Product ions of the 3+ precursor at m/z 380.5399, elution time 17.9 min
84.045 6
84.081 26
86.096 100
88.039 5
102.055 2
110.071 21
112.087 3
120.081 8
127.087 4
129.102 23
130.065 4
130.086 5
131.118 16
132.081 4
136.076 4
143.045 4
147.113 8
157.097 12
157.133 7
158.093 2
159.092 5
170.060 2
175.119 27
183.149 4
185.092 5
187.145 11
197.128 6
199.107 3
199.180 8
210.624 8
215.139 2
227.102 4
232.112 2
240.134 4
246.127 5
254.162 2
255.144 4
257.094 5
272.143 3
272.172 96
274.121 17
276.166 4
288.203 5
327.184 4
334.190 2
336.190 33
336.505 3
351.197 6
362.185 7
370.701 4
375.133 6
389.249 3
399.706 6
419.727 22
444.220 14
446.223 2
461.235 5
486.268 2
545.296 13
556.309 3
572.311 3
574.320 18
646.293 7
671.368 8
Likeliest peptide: LLDPEKPGN[Deamidated]R
Match probability: 50%
Other candidates: SPPADVSTLPR (confidence 5%); something else (confidence 45%)
Labelled peaks for the first candidate: 84.045 (imm E-H2O), 84.081 (imm K-NH3), 86.096 (imm L/I), 88.039 (imm D), 102.055 (imm E), 112.087 (imm R-NH3), 158.093 (y1-NH3), 175.119 (y1), 199.180 (a2), 399.706 (y7^2), 444.220 (y4), 572.311 (y5)

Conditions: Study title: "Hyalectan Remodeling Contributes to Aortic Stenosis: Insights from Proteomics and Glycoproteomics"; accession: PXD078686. Source organism: Homo sapiens. Human aortic valve leaflets from heart transplant donors (controls) and from patients with calcific aortic valve disease, the latter split into noncalcified and calcified regions, were profiled by extracellular matrix proteomics to study hyalectan remodelling. This dataset holds the guanidine hydrochloride (core matrisome) extracts. Recorded for this sample: material: aortic valve leaflet; extract: 4 M guanidine hydrochloride extract (core matrisome), deglycosylated. Proteins were proteolysed with trypsin. Spectra were acquired by HCD fragmentation; the instrument was Q Exactive HF.